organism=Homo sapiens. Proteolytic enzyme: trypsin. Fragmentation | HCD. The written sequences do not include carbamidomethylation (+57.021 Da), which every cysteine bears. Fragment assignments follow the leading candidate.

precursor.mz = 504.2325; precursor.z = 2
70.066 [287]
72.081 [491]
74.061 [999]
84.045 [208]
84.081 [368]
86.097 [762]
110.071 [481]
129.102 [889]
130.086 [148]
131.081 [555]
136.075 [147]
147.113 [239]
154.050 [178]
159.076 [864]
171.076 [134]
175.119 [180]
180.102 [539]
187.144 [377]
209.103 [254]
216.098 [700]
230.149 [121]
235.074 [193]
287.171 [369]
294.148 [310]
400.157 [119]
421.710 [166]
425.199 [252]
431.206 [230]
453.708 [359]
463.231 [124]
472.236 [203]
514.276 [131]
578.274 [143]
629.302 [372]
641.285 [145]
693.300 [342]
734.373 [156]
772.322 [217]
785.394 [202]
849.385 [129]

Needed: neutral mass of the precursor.
A neutral mass of 1006.450 Da follows from (m/z − 1.00728) × 2.

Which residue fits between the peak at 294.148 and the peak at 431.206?
The interval measures 137.058 and matches histidine (H), residue mass 137.059.

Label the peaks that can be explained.
72.081 Imm-V; 74.061 a1; 84.081 Imm-K-NH3; 110.071 Imm-H; 129.102 y1-H2O; 130.086 y1-NH3; 131.081 a2; 147.113 y1; 159.076 b2; 216.098 b3; 230.149 y2-CH4SO; 294.148 y2; 421.710 y8-CH4SO++; 425.199 y7++; 431.206 y3; 453.708 y8++; 472.236 precursor-CH4SO++; 514.276 y4-CH4SO; 578.274 y4; 629.302 y5-CH4SO; 693.300 y5; 785.394 y7-CH4SO; 849.385 y7

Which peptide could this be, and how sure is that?
TGGVDFHM[Oxidation]K 99%

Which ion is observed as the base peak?
m/z 74.061 is a1: the first residue (T), charge 1+, minus CO.

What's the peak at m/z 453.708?
m/z 453.708 is due to y8++, that is, the last 8 residues (GGVDFHMK), charge 2+.

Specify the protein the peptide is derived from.
Nucleolar protein 8 (NOL8, Q76FK4), residues 120 to 128.